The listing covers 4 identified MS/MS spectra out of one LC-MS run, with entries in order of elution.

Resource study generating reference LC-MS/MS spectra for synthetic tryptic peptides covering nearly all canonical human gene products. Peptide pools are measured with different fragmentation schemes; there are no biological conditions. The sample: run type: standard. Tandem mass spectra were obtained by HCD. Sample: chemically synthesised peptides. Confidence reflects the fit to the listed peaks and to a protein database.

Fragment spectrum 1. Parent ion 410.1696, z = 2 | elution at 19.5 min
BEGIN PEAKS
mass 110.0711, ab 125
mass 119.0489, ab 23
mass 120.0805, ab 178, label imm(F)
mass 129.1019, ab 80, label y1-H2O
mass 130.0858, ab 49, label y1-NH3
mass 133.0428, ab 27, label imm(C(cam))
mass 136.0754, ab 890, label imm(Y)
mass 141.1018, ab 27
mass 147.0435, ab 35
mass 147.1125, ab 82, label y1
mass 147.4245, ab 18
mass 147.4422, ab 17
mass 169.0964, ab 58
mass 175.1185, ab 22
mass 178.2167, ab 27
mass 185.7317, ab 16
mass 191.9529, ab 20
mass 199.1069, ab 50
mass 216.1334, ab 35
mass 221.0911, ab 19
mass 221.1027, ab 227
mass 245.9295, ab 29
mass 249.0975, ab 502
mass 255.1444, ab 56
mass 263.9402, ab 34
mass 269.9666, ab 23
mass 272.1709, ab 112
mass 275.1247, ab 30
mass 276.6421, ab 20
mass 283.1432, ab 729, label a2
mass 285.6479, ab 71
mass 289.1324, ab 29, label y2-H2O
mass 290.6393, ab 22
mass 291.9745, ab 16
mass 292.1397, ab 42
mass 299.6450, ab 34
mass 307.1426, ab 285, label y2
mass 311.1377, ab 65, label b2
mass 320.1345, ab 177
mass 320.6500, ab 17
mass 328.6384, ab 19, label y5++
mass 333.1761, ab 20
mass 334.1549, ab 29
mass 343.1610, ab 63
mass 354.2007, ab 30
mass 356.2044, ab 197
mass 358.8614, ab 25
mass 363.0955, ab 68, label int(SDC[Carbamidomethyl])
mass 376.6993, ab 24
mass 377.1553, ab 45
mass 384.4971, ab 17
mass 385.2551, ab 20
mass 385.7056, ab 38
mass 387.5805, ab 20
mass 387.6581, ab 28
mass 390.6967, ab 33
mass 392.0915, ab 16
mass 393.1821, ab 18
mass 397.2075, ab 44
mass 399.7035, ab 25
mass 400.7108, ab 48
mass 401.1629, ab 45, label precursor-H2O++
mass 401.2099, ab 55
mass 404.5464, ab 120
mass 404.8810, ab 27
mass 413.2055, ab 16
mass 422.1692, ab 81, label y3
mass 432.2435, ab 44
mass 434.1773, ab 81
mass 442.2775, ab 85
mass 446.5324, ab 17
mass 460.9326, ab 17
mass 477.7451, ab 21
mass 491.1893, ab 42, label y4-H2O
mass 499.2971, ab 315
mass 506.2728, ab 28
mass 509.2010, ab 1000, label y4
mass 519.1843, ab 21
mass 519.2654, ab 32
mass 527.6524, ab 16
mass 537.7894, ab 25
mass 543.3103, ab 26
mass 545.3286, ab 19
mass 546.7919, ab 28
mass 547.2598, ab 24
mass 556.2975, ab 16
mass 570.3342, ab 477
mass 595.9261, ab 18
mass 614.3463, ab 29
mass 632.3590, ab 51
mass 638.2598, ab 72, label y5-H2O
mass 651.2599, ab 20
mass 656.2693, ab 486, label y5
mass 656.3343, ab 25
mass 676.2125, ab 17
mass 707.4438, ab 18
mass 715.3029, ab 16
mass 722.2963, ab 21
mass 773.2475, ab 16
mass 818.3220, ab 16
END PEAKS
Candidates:
- YFSDC[Carbamidomethyl]K, 0.98

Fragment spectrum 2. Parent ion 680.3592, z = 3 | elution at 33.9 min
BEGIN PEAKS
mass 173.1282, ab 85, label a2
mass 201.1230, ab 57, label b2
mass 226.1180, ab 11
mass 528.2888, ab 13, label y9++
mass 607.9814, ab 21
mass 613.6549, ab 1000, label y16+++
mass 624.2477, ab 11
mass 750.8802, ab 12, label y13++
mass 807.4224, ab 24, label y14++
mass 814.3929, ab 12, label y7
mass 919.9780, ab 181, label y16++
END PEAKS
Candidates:
- TVPQLTTQDLKPETPENK, 0.90

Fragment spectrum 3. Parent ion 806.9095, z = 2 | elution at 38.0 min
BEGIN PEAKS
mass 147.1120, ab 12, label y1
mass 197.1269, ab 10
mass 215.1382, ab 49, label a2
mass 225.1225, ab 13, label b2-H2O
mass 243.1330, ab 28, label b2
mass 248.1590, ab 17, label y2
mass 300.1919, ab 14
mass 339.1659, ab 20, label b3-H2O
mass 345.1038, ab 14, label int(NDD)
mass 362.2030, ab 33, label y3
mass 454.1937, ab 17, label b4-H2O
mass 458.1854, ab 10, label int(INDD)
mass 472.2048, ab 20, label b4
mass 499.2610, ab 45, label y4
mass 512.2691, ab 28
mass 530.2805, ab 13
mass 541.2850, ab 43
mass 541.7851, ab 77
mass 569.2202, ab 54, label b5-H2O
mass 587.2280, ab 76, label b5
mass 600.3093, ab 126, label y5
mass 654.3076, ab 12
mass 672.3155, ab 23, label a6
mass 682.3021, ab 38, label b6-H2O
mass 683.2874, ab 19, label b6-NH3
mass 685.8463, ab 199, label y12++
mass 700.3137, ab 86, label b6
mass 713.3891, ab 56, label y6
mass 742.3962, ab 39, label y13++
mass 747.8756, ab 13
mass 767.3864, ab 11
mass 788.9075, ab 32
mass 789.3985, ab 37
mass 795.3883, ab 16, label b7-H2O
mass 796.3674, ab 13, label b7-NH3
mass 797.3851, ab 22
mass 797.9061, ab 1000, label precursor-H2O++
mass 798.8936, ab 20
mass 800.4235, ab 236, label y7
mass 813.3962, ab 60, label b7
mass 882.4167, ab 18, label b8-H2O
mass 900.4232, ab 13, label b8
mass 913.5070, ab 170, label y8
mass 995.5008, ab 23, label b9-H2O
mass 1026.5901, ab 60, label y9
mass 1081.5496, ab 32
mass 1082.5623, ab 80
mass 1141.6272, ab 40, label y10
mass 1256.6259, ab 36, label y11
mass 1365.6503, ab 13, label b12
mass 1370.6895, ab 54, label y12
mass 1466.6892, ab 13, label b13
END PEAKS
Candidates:
- EINDDIISITHNTK, 0.99

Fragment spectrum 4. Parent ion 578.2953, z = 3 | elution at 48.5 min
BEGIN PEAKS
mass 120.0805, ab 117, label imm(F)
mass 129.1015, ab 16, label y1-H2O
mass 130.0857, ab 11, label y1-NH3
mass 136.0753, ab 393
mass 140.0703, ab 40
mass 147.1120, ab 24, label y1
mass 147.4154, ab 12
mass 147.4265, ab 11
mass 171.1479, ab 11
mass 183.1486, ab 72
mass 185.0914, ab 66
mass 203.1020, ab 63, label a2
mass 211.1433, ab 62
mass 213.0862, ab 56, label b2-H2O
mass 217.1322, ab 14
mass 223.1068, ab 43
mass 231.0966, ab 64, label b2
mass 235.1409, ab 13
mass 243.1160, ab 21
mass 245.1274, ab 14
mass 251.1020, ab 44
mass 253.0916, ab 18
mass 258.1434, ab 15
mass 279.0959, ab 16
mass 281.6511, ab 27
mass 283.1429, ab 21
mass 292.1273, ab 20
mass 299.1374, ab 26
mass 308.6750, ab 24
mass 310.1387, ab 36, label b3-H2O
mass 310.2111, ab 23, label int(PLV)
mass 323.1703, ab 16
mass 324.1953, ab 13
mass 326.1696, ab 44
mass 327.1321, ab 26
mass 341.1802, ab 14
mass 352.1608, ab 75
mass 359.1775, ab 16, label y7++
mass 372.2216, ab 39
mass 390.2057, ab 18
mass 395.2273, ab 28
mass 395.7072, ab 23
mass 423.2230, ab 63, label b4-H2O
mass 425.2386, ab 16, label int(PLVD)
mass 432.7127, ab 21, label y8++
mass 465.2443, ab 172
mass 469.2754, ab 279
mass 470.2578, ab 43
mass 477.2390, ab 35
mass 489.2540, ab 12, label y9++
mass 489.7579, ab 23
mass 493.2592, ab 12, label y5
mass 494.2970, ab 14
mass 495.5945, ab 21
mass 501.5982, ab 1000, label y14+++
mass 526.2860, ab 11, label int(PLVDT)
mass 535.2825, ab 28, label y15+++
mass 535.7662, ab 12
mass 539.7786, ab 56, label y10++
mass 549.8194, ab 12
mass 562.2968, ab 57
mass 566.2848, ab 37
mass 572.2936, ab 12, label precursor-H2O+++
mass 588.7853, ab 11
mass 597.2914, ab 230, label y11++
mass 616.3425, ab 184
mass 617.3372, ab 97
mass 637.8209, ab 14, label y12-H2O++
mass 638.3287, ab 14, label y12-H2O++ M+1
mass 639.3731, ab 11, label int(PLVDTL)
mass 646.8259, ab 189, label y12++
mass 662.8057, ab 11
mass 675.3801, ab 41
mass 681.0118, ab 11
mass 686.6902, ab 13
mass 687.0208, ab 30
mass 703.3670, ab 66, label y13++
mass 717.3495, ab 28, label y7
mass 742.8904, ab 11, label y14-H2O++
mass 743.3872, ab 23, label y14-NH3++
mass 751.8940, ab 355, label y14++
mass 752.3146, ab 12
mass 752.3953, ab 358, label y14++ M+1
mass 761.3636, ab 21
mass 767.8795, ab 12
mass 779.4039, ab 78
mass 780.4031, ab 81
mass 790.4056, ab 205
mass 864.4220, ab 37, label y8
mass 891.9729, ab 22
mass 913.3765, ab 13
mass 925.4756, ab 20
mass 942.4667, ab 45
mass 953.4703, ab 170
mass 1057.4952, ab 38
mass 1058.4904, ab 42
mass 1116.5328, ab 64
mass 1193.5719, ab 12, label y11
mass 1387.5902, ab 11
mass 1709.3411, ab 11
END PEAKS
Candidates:
- ETPLVDTLFSHATSSK, 0.99